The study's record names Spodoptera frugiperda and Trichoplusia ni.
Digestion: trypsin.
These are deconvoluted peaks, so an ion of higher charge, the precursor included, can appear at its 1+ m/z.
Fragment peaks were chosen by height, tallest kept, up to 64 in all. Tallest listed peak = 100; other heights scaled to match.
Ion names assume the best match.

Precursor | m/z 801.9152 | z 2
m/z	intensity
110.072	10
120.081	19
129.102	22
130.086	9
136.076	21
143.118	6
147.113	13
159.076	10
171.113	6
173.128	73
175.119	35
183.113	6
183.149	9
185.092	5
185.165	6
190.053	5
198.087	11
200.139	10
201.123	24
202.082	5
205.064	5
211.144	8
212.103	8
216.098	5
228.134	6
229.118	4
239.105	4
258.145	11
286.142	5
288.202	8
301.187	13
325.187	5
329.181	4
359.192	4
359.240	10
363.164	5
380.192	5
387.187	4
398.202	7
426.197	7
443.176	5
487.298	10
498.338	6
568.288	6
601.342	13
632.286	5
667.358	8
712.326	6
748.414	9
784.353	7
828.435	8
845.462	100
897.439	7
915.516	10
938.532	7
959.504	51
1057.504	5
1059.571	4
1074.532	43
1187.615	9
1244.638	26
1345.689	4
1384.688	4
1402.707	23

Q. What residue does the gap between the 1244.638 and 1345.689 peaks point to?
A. The distance between the peaks is 101.051, which fits the residue mass of threonine (T), 101.048.

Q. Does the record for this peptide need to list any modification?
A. None.

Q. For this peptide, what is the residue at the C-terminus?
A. The residue is arginine (R).

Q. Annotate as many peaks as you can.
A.
* 175.12 = y1
* 288.20 = y2
* 359.24 = y3
* 487.30 = y4
* 601.34 = y5
* 748.41 = y6
* 845.46 = y7
* 959.50 = y8
* 1074.53 = y9
* 1187.62 = y10
* 1244.64 = y11
* 1345.69 = y12
* 1402.71 = y13
* 201.12 = b2
* 258.15 = b3
* 359.19 = b4
* 828.44 = y7-NH3
* 1057.50 = y9-NH3
* 1384.69 = y13-H2O
* 183.11 = b2-H2O
* 398.20 = b5-H2O
* 173.13 = a2
* 143.12 = int(IG-CO)
* 159.08 = int(GT)
* 171.11 = int(IG)
* 198.09 = int(GTG-H2O)
* 212.10 = int(NP)
* 216.10 = int(GTG)
* 229.12 = int(LD)
* 286.14 = int(GLD)
* 329.18 = int(IGTG)
* 387.19 = int(TGLD)
* 120.08 = immonium F

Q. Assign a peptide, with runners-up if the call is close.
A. {"SIGTGLDNPFNQAIR": "99%"}

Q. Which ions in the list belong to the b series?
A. b2, b3 and b4.

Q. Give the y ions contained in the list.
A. y1, y2, y3, y4, y5, y6, y7, y8, y9, y10, y11, y12 and y13.